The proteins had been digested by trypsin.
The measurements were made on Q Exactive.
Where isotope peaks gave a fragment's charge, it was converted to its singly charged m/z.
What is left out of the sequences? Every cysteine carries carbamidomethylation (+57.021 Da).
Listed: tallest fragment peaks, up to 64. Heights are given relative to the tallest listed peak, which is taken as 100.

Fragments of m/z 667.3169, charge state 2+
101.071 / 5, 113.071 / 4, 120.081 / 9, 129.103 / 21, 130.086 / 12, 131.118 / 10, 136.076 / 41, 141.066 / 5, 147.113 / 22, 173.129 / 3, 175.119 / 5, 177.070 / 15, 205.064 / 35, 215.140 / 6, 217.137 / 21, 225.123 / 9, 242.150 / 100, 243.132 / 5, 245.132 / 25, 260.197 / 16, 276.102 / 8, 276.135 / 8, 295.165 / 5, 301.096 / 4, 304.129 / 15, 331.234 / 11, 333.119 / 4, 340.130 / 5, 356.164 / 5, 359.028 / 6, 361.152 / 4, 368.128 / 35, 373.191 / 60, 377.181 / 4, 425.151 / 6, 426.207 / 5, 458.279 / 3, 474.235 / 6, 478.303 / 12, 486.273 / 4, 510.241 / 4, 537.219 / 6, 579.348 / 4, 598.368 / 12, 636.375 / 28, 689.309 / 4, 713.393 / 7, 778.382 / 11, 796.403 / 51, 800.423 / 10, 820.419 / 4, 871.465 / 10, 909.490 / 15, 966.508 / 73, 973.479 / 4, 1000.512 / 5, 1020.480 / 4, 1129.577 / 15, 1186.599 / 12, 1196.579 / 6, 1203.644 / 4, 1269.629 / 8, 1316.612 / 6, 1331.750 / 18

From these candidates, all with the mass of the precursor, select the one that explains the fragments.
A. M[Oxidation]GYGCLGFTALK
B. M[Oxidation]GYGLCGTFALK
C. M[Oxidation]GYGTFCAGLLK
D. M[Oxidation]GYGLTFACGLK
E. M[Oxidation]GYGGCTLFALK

The answer is M[Oxidation]GYGLCGTFALK, option B. For the b and y ions, the match counts are 12 for A, 14 for B, 9 for C, 10 for D and 11 for E.

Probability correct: 99%
Fragment ions: y9 at 966.51; y7 at 796.40; immonium Y at 136.08; b2 at 205.06; b3 at 368.13; y6 at 636.38; y1 at 147.11; y1-H2O at 129.10; y2 at 260.20; a2 at 177.07; y10 at 1129.58; b3-CH4SO at 304.13; y8 at 909.49; y11 at 1186.60; y1-NH3 at 130.09; y4 at 478.30; y3 at 331.23; immonium F at 120.08; b4 at 425.15; b5-CH4SO at 474.24; b2-CH4SO at 141.07; a3 at 340.13; b4-CH4SO at 361.15; y5 at 579.35; int(GTFA) at 377.18